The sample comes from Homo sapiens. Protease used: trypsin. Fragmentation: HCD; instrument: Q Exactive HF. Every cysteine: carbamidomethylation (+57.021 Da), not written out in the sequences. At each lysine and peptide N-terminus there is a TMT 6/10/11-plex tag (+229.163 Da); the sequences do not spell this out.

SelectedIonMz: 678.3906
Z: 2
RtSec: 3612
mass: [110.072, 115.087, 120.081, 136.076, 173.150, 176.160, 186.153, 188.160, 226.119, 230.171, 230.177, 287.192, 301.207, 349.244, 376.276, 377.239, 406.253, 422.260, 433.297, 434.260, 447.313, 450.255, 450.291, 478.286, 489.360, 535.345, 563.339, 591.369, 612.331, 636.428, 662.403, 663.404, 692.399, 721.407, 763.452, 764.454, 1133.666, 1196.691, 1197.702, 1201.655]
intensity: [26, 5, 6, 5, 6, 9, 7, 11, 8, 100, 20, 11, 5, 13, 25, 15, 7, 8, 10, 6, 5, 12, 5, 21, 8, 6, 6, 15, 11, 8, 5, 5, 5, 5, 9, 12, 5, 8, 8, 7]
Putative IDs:
- GYLTGMAGK, 0.99
Mods: only the fixed ones
Formula: C55[13C]8H104N12[15N]2O16S
Monoisotopic mass: 1354.7685 Da
Intensity explained: 41%
Bonds covered: 7 of 8
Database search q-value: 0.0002
Taxon: Homo sapiens
Neutral mass: 1354.767 Da
Annotation: {"imm Y": 136.08, "tag ion": 230.17, "b1": 287.19, "y1": 376.28, "a2": 422.26, "y2": 433.30, "b2": 450.26, "a3": 535.35, "b3": 563.34, "y5": 692.40, "b5": 721.41}